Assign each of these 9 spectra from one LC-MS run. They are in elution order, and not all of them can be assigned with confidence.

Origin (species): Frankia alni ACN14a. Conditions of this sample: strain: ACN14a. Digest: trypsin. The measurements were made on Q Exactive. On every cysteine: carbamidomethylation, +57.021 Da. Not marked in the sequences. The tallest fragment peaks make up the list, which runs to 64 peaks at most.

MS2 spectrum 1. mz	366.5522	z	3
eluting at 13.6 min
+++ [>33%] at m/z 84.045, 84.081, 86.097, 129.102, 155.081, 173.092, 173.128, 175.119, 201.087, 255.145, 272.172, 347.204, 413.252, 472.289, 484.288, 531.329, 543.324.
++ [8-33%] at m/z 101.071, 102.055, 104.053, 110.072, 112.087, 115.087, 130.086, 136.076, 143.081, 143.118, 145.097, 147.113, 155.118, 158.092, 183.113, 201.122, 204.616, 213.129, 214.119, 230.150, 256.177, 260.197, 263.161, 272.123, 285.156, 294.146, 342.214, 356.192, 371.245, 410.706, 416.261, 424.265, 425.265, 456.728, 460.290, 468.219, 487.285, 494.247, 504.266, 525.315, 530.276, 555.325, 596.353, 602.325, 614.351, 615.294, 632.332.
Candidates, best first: not identified

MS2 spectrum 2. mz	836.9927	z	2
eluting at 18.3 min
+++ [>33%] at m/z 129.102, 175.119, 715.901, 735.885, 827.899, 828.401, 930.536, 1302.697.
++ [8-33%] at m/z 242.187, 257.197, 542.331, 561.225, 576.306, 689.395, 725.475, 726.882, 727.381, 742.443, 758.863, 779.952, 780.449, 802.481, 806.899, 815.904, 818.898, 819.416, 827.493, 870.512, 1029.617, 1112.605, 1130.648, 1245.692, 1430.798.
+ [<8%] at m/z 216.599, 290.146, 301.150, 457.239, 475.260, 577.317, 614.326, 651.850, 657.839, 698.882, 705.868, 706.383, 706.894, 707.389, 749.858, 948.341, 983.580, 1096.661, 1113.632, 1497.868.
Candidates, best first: none found

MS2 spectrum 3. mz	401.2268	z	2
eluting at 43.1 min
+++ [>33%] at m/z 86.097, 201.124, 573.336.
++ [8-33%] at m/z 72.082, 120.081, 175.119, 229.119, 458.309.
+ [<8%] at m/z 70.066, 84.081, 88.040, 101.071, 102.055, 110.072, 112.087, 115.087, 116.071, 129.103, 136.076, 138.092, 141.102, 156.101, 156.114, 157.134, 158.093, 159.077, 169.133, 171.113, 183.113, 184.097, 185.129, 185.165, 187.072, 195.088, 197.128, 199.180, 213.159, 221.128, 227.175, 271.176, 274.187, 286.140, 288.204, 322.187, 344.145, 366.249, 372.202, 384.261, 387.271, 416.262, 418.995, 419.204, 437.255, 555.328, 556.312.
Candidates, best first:
  DLDAVLR, probability 75%
  another sequence or form, probability 25%
Peaks accounted for:
ion	m/z
a2	201.124
y5	573.336
Imm-L/I	86.097
y1	175.119
y4	458.309
b2	229.119
Imm-V	72.082
y2-NH3	271.176
y3	387.271
y2	288.204
a1	88.040
b3	344.145
y1-NH3	158.093
internal DAV	286.140
internal DA	187.072
internal VL-CO	185.165
y5-H2O	555.328
internal DA-CO	159.077
Imm-R-NH3	112.087
internal AV	171.113
y5-NH3	556.312
internal VL	213.159

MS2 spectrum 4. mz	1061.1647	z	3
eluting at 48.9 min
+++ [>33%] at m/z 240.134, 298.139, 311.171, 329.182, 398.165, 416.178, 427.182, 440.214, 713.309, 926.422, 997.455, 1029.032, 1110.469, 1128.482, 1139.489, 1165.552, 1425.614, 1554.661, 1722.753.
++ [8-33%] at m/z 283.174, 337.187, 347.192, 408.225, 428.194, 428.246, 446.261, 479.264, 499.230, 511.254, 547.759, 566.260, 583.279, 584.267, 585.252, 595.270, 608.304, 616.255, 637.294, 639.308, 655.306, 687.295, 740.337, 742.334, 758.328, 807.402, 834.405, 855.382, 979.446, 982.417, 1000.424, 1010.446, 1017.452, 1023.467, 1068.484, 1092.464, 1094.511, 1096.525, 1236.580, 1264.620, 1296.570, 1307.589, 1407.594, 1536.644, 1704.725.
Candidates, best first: unassigned

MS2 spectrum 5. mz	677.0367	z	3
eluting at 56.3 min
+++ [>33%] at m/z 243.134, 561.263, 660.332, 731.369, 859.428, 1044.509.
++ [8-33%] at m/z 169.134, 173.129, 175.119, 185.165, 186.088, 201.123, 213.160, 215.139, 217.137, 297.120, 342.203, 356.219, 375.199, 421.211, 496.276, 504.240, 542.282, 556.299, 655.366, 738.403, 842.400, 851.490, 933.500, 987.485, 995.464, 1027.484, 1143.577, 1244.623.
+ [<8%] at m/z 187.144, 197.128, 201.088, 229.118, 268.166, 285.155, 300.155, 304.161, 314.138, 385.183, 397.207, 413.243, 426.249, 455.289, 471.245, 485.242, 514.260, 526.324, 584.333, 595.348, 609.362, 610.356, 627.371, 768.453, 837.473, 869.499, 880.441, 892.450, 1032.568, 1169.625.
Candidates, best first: unknown

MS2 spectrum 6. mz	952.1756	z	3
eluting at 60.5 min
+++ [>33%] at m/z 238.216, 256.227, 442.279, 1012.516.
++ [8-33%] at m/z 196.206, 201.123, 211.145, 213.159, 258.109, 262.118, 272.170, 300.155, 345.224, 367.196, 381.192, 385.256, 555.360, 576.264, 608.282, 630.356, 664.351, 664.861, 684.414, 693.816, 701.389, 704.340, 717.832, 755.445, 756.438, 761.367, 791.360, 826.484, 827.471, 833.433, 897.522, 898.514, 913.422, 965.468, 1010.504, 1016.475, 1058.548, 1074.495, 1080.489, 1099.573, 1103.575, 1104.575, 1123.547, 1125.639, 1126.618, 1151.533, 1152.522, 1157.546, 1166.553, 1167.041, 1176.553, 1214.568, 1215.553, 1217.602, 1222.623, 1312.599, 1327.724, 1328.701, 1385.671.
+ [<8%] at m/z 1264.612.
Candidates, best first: unidentified

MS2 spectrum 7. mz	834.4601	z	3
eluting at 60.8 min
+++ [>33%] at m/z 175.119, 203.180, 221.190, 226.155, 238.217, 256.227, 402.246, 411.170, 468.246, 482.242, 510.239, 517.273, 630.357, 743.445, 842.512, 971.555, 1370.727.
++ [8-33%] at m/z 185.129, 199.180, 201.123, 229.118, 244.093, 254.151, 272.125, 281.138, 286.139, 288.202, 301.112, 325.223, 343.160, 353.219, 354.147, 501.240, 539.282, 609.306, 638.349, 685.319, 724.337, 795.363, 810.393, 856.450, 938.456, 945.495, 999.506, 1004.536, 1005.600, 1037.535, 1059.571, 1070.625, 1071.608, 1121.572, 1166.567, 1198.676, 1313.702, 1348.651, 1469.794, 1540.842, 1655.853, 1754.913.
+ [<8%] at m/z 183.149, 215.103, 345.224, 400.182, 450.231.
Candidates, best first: unknown

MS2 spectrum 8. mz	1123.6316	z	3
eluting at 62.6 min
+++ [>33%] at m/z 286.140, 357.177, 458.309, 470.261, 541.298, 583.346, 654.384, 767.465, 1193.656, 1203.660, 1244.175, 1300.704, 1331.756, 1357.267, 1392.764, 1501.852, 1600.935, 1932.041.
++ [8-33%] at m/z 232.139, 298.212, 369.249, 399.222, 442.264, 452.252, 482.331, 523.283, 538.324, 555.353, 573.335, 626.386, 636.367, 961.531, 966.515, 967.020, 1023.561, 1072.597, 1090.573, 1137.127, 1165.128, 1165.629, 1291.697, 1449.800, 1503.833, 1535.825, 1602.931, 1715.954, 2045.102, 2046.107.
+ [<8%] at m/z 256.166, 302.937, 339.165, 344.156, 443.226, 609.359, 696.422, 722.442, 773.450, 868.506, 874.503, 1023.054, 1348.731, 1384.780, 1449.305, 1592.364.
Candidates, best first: unassigned
Several fragments fit a peptide of similar m/z: AILGDIAILTGGQVISEDVGLKLESTSLDLLGR, 3+, precursor 1122.96. Ions: y2 232.139, b3 298.212, y4 458.309, b5 470.261, y5 573.335, b6 583.346, b7 654.384, b8 767.465, y7 773.450, y8 874.503, y9 961.531, y10 1090.573, y11 1203.660, y12 1331.756, y14 1501.852, y15 1600.935, y16 1715.954, y18 1932.041, y19 2045.102

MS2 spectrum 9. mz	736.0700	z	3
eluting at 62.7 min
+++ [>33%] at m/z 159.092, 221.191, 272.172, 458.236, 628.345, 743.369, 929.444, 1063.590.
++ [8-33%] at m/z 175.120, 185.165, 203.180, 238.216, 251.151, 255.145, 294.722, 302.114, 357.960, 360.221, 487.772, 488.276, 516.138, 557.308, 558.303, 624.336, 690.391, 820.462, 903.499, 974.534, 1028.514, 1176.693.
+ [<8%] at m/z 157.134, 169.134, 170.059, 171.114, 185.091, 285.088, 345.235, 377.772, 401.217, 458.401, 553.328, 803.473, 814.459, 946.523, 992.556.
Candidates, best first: not identified